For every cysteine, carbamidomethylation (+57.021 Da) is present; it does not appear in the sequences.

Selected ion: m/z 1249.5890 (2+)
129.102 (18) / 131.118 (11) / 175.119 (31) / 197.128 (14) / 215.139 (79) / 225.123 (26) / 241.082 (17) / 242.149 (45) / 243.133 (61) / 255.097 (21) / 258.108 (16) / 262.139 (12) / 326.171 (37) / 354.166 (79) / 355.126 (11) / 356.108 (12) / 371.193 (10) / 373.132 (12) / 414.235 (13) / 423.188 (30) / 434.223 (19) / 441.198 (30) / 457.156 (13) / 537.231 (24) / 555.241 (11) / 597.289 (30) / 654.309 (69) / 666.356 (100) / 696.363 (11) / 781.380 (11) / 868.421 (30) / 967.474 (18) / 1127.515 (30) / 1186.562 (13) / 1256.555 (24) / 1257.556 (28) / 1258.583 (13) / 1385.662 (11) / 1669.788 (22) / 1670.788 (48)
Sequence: ELLQEDTPSTKECVSDSLQYR (confidence 90%)
Mods: only the fixed ones; Molecular formula: C104H168N28O41S; Calculated mass: 2497.1642 Da; Mass error: -0.3 ppm; Matched intensity: 46%; Measured neutral mass: 2497.163 Da
Peak identities:
m/z 175.119: y1
m/z 666.356: y5
m/z 781.380: y6
m/z 868.421: y7
m/z 967.474: y8
m/z 1127.515: y9
m/z 1256.555: y10
m/z 1669.788: y14
m/z 243.133: b2
m/z 225.123: b2-18
m/z 215.139: a2
m/z 355.126: internal QED-18
m/z 371.193: internal LQE
m/z 373.132: internal QED
m/z 414.235: internal PSTK
m/z 1257.556: y10 13C

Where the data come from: Recorded for this sample: run type: standard. Fragmentation used: HCD. The sample consists of synthetic peptides.